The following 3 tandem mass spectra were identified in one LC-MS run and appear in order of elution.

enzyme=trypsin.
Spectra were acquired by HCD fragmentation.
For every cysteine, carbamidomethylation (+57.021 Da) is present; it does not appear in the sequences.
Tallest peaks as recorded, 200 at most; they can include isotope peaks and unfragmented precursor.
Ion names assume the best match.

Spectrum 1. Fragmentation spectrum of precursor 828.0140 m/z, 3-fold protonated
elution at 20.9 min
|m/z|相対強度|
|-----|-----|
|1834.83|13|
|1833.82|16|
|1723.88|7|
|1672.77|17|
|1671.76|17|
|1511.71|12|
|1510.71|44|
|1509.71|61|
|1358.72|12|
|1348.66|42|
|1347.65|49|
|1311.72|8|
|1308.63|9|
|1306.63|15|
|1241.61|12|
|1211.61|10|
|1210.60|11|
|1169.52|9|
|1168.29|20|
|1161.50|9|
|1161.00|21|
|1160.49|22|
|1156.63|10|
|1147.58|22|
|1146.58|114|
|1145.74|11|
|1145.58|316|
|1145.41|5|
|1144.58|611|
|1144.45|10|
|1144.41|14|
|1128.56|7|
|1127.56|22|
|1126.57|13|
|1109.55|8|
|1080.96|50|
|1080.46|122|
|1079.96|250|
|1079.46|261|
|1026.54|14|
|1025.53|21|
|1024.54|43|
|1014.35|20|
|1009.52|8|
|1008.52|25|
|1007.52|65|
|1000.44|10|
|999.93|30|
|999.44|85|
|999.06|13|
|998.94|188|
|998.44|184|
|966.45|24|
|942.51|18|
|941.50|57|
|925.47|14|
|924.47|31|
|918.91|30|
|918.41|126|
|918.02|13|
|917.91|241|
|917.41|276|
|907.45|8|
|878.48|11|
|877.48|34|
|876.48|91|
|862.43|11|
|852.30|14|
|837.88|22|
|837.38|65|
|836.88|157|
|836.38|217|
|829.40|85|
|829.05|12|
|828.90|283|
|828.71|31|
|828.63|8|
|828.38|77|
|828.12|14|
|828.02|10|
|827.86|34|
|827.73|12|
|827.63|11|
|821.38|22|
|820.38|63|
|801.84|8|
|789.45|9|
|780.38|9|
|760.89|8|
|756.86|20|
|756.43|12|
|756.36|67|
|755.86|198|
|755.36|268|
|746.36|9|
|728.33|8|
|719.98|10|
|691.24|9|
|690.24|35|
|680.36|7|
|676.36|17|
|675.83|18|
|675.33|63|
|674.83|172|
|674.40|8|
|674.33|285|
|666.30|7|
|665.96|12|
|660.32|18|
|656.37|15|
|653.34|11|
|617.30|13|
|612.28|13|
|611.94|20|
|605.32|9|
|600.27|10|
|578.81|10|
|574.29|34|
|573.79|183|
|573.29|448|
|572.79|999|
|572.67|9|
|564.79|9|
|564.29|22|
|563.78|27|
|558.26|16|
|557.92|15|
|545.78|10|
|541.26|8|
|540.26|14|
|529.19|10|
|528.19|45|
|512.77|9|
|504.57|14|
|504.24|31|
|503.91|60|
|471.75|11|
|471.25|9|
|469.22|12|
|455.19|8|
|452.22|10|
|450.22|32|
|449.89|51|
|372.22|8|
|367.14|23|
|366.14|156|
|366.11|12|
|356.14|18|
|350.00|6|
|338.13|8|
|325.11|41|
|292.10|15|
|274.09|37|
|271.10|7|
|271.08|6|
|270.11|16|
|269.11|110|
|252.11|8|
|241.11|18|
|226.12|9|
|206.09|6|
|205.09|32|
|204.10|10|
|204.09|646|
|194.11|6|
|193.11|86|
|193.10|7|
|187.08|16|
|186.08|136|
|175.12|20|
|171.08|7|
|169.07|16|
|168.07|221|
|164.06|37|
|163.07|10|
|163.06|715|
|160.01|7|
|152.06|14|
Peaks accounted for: y1 at 175.12; b2 at 269.11; b3 at 356.14; b4 at 469.22; b5 at 540.26; b6 at 653.34; y6-NH3 at 656.37; a2 at 241.11; HexNAc-2H2O at 168.07; HexNAc-H2O at 186.08; HexNAc at 204.09; HexHexNAc at 366.14; Y2^3+ at 449.89; Y3^3+ at 503.91; Hex2HexNAc at 528.19; Y4^3+ at 557.92; Y1^2+ at 572.79; Y5^3+ at 611.94; Y2^2+ at 674.33; Y3^2+ at 755.36; Y4^2+ at 836.38; Y5^2+ at 917.41; Y0 at 941.50; Y1 at 1144.58; Y2 at 1347.65; Y3 at 1509.71; Y4 at 1671.76; Y5 at 1833.82; HexNAc-2H2O isotope at 169.07; HexNAc-H2O isotope at 187.08; HexNAc isotope at 205.09; b2 isotope at 270.11; HexHexNAc isotope at 367.14; Y2^3+ isotope at 450.22; Y3^3+ isotope at 504.24; Y3^3+ 2nd isotope at 504.57; Hex2HexNAc isotope at 529.19; b5 isotope at 541.26; Y4^3+ isotope at 558.26; Y1^2+ isotope at 573.29; Y1^2+ 2nd isotope at 573.79; Y1^2+ 3rd isotope at 574.29; Y5^3+ isotope at 612.28; Y2^2+ isotope at 674.83; Y2^2+ 2nd isotope at 675.33; Y2^2+ 3rd isotope at 675.83; Y3^2+ isotope at 755.86; Y3^2+ 2nd isotope at 756.36; Y3^2+ 3rd isotope at 756.86; Y4^2+ isotope at 836.88; Y4^2+ 2nd isotope at 837.38; Y4^2+ 3rd isotope at 837.88; Y5^2+ isotope at 917.91; Y5^2+ 2nd isotope at 918.41; Y5^2+ 3rd isotope at 918.91; Y0 isotope at 942.51; Y1 isotope at 1145.58; Y1 2nd isotope at 1146.58; Y1 3rd isotope at 1147.58; Y2 isotope at 1348.66; Y3 isotope at 1510.71; Y3 2nd isotope at 1511.71; Y4 isotope at 1672.77; Y5 isotope at 1834.83
Proposed sequence: HMSLALNR carrying about 1541 Da of N-glycan of unsettled composition
Confidence in the match: fairly high
Measured neutral mass: 2481.020 Da

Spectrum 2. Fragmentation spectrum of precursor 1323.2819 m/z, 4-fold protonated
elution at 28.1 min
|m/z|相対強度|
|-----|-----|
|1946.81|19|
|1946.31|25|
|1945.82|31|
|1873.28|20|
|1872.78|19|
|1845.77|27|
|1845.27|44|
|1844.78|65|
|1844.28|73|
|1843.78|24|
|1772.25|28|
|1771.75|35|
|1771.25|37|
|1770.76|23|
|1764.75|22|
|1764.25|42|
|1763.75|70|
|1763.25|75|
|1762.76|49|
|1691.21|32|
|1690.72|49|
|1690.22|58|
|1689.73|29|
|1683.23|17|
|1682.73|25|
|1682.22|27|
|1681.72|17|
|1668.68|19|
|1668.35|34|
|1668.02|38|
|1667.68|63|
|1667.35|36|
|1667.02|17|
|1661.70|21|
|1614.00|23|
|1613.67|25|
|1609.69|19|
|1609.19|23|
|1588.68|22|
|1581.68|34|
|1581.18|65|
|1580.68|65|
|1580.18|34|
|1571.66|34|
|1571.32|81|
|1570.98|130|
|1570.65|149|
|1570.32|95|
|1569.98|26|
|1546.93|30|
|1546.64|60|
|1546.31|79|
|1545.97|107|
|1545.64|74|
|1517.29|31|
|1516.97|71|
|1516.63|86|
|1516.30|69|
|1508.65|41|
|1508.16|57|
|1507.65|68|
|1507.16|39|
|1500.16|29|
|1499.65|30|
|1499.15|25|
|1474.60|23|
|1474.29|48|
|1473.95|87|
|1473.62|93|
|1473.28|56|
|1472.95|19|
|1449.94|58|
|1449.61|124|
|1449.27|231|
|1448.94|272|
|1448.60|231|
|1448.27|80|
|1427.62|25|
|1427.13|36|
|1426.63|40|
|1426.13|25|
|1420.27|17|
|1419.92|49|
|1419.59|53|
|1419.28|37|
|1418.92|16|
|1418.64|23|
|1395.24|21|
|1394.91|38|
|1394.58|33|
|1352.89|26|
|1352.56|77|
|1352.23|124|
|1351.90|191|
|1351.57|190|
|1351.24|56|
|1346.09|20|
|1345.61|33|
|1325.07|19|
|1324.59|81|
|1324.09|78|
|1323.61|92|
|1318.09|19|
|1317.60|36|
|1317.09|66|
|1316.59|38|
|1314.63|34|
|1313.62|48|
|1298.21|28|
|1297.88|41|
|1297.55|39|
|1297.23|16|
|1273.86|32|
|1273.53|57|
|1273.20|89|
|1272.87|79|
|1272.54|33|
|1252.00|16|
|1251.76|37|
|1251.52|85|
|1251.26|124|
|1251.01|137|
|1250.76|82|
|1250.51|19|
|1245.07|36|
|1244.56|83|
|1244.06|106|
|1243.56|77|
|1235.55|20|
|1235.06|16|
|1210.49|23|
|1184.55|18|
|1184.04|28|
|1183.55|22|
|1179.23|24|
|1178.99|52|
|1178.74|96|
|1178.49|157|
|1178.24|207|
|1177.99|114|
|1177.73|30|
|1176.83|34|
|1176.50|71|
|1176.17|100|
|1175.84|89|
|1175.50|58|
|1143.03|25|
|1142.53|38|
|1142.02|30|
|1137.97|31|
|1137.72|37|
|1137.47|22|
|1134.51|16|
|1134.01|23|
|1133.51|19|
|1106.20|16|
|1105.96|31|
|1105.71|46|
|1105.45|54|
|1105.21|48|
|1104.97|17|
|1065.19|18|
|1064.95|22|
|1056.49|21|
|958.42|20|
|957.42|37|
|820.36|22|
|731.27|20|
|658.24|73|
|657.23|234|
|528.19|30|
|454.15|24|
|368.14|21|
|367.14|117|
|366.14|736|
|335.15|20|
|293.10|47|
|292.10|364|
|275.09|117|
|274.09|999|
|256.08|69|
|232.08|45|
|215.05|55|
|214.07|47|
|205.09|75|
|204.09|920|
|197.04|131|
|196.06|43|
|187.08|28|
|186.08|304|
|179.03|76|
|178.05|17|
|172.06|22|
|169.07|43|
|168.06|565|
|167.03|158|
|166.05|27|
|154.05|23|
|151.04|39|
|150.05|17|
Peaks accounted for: y2 at 335.15; y6 at 820.36; y7 at 957.42; y8 at 1056.49; y11 at 1313.62; HexNAc-2H2O at 168.06; HexNAc-H2O at 186.08; HexNAc at 204.09; NeuAc-H2O at 274.09; NeuAc at 292.10; HexHexNAc at 366.14; Hex2HexNAc at 528.19; HexHexNAcNeuAc at 657.23; Y0^2+ at 1142.02; Y1^2+ at 1243.56; Y1+Fuc^2+ at 1316.59; Y3^2+ at 1426.13; Y4^2+ at 1507.16; HexNAc-2H2O isotope at 169.07; HexNAc-H2O isotope at 187.08; HexNAc isotope at 205.09; NeuAc-H2O isotope at 275.09; NeuAc isotope at 293.10; HexHexNAc isotope at 367.14; HexHexNAc 2nd isotope at 368.14; HexHexNAcNeuAc isotope at 658.24; y7 isotope at 958.42; Y0^2+ isotope at 1142.53; Y0^2+ 2nd isotope at 1143.03; Y1^2+ isotope at 1244.06; Y1^2+ 2nd isotope at 1244.56; Y1^2+ 3rd isotope at 1245.07; y11 isotope at 1314.63; Y1+Fuc^2+ isotope at 1317.09; Y1+Fuc^2+ 2nd isotope at 1317.60; Y1+Fuc^2+ 3rd isotope at 1318.09; Y3^2+ isotope at 1426.63; Y3^2+ 2nd isotope at 1427.13; Y3^2+ 3rd isotope at 1427.62; Y4^2+ isotope at 1507.65; Y4^2+ 2nd isotope at 1508.16; Y4^2+ 3rd isotope at 1508.65
Proposed sequence: WPAEKEN[Glycan:HexNAc5Hex6Fuc1NeuAc3]DTGVVHQVEECR
Confidence in the match: fairly high
Chemical formula: C211H333N37O117S; Measured neutral mass: 5289.098 Da

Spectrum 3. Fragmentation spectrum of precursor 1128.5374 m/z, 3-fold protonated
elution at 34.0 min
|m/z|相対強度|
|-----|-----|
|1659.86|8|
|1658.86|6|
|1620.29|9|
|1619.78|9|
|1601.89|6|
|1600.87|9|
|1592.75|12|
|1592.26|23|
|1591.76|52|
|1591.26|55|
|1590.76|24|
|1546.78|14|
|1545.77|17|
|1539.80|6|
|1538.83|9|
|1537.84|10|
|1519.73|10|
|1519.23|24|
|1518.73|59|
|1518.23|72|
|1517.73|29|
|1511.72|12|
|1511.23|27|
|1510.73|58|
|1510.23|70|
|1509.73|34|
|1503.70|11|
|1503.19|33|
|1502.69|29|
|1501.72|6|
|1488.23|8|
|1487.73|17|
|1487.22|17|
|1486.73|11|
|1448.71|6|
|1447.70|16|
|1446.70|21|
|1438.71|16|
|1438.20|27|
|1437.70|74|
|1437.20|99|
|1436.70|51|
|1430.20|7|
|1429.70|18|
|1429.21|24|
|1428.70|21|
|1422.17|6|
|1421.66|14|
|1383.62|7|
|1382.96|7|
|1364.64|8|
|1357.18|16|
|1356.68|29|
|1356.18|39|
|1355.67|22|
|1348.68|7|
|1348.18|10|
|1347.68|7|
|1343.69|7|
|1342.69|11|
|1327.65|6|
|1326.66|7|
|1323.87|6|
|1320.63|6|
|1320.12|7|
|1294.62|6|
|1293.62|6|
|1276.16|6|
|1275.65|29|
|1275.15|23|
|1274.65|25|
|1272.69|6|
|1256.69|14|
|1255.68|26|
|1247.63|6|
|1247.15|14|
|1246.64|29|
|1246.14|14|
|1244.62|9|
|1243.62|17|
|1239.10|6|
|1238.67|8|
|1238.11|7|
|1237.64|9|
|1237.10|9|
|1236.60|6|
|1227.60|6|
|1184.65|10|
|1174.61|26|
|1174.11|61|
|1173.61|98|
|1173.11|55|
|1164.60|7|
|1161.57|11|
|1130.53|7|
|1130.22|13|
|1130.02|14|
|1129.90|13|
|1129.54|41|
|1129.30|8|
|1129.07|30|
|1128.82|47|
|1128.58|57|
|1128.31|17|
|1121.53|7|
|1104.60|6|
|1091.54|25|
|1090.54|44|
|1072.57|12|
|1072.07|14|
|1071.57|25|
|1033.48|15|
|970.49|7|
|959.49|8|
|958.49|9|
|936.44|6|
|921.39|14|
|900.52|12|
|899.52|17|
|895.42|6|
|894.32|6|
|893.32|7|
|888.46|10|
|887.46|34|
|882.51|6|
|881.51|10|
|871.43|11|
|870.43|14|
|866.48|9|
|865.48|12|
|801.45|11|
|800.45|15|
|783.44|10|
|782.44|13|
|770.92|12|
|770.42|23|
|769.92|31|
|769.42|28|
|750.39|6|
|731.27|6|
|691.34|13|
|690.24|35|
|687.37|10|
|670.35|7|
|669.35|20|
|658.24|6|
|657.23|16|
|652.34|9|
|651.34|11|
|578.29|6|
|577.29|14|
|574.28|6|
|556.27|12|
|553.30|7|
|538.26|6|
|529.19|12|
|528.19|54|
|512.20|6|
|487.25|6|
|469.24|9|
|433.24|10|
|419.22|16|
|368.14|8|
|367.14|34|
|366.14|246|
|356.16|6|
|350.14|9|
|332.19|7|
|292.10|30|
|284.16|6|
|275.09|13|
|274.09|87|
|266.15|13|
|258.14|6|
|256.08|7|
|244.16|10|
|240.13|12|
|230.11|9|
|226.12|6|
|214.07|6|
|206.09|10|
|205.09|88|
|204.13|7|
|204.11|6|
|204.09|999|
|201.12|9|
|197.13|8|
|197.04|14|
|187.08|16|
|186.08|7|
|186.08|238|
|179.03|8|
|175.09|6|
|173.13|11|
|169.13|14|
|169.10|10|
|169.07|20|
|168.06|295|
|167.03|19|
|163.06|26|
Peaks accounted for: y4 at 419.22; y6 at 577.29; y7 at 691.34; y9 at 887.46; y13 at 1243.62; y14 at 1342.69; b8 at 800.45; b9 at 899.52; b11 at 1071.57; b12 at 1184.65; b13 at 1255.68; y9-NH3 at 870.43; b6-H2O at 556.27; b7-H2O at 669.35; b8-H2O at 782.44; b9-H2O at 881.51; a2 at 173.13; HexNAc-2H2O at 168.06; HexNAc-H2O at 186.08; HexNAc at 204.09; HexHexNAc at 366.14; Hex2HexNAc at 528.19; Y1^2+ at 1173.11; Y1+Fuc^2+ at 1246.14; Y2^2+ at 1274.65; Y3^2+ at 1355.67; Y4^2+ at 1436.70; Y5^2+ at 1517.73; internal AP at 169.10; internal PV-CO at 169.13; internal PV at 197.13; internal SL at 201.12; internal TQ at 230.11; internal GSL-H2O at 240.13; internal GSL at 258.14; internal PVNGT at 469.24; HexNAc-2H2O isotope at 169.07; HexNAc-H2O isotope at 187.08; HexNAc isotope at 205.09; HexNAc 2nd isotope at 206.09; HexHexNAc isotope at 367.14; HexHexNAc 2nd isotope at 368.14; Hex2HexNAc isotope at 529.19; y6 isotope at 578.29; b7-H2O isotope at 670.35; b8-H2O isotope at 783.44; b8 isotope at 801.45; y9-NH3 isotope at 871.43; b9-H2O isotope at 882.51; y9 isotope at 888.46; b9 isotope at 900.52; b11 isotope at 1072.57; Y1^2+ isotope at 1173.61; Y1^2+ 2nd isotope at 1174.11; Y1^2+ 3rd isotope at 1174.61; y13 isotope at 1244.62; Y1+Fuc^2+ isotope at 1246.64; Y1+Fuc^2+ 2nd isotope at 1247.15; b13 isotope at 1256.69; Y2^2+ isotope at 1275.15; Y2^2+ 2nd isotope at 1275.65; Y2^2+ 3rd isotope at 1276.16; y14 isotope at 1343.69; Y3^2+ isotope at 1356.18; Y3^2+ 2nd isotope at 1356.68; Y3^2+ 3rd isotope at 1357.18; Y4^2+ isotope at 1437.20; Y4^2+ 2nd isotope at 1437.70; Y4^2+ 3rd isotope at 1438.20; Y5^2+ isotope at 1518.23; Y5^2+ 2nd isotope at 1518.73; Y5^2+ 3rd isotope at 1519.23
Proposed sequence: SLTQGSLIVGDLAPVNGTSQGK carrying about 1241 Da of N-glycan of unsettled composition
Confidence in the match: fairly high
Measured neutral mass: 3382.590 Da